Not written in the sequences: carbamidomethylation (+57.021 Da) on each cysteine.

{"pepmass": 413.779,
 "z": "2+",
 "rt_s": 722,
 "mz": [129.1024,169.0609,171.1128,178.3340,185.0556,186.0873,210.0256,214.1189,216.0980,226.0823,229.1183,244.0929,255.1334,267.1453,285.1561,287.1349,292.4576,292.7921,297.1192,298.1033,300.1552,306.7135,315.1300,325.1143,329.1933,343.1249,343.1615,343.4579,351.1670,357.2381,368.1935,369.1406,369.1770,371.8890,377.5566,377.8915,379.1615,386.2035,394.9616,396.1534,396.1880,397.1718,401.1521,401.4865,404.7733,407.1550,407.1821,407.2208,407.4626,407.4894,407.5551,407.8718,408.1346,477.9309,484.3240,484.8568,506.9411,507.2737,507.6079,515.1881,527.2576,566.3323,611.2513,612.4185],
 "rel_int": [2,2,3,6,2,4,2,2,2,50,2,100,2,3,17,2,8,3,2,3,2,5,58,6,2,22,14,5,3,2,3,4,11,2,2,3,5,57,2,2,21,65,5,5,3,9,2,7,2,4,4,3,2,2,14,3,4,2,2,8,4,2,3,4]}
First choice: LTKPLVR, probability 0.90
Mods: none | Chemical formula: C38H71N11O9 | Monoisotopic mass: 825.5436 Da | Cleavages seen: 3 of 6 | Source protein: Putative formate dehydrogenase SAV2309 (SAV2309, Q931G2) | Protein's organism: Staphylococcus aureus | Neutral mass: 825.543 Da | Residues the ladder does not order: P4-R7
Interpreted peaks: 306.71: y5²⁺; 357.24: y6²⁺; 404.77: precursor-H2O²⁺; 484.32: y4; 612.42: y5

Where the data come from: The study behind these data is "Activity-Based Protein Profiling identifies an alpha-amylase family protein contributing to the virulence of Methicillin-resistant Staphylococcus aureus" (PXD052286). The analysed material came from Staphylococcus aureus. Sample details: strain: USA300 JE2; material: cells; medium: tryptic soy agar with 100 mM MgCl2; time: 24 h growth; extract: streptavidin enrichment of probe-labelled proteins. Proteolytic enzyme: trypsin. Data were collected with CID fragmentation on LTQ Orbitrap.